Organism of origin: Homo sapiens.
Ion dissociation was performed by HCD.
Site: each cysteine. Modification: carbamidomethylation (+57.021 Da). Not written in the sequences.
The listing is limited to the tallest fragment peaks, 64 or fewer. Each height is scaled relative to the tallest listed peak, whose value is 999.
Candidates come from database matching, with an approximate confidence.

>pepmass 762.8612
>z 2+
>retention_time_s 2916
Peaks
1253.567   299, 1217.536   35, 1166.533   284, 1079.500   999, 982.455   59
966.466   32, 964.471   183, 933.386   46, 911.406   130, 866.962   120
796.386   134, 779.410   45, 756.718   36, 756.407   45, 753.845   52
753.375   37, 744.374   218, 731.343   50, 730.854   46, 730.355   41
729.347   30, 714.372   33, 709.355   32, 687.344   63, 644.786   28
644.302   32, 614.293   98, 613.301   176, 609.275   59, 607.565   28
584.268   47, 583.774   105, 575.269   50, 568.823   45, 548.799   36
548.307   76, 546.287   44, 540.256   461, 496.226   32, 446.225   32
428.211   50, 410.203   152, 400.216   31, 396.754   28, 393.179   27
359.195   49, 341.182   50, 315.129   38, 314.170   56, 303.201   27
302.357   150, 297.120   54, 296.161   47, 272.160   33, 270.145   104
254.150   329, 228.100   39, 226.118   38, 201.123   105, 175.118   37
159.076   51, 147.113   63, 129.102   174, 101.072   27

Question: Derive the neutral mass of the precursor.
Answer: By the relation M = (m/z − 1.00728) × 2, M is 1523.708 Da.

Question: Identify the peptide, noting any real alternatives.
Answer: ASLSSPADSYNEGVK 0.99

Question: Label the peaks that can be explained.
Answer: 1079.500 -> y10, 540.256 -> y10^2, 254.150 -> b3-H2O, 1253.567 -> y12, 1166.533 -> y11, 129.102 -> y1-H2O, 796.386 -> y7, 911.406 -> y8, 583.774 -> y11^2, 201.123 -> int. SL, 147.113 -> y1, 982.455 -> y9, 159.076 -> b2, 341.182 -> b4-H2O, 428.211 -> b5-H2O, 359.195 -> b4, 546.287 -> y5, 272.160 -> b3, 446.225 -> b5, 709.355 -> y6, 729.347 -> b8, 303.201 -> y3

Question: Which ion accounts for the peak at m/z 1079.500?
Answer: The peak at m/z 1079.500 is y10: the last 10 residues (PADSYNEGVK), charge 1+.